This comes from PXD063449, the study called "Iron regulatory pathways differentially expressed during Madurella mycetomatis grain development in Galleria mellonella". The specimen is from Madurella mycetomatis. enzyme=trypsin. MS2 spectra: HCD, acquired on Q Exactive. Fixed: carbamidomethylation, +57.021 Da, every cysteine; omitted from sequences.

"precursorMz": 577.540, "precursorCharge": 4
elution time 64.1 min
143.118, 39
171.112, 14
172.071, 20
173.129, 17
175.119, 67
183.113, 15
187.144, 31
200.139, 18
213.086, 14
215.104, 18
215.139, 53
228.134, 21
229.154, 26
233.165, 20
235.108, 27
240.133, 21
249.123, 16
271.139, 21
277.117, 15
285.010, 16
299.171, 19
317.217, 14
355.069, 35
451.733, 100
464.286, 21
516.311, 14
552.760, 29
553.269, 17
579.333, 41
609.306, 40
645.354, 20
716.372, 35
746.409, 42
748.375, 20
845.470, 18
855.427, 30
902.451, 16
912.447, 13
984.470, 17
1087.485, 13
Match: VGNLTDFETIISDHADTFRR - 0.90
Chemical formula: C100H155N29O34; Calculated monoisotopic mass: 2306.1291 Da; Matched intensity: 37%; Taxon: Madurella mycetomatis
Identified fragments: y1 (175.119); b3 (271.139); y7(2+) (451.733); y9(2+) (552.760); y4 (579.333); y10(2+) (609.306); y12(2+) (716.372); y6-NH3 (748.375); y7 (902.451); y9-NH3 (1087.485)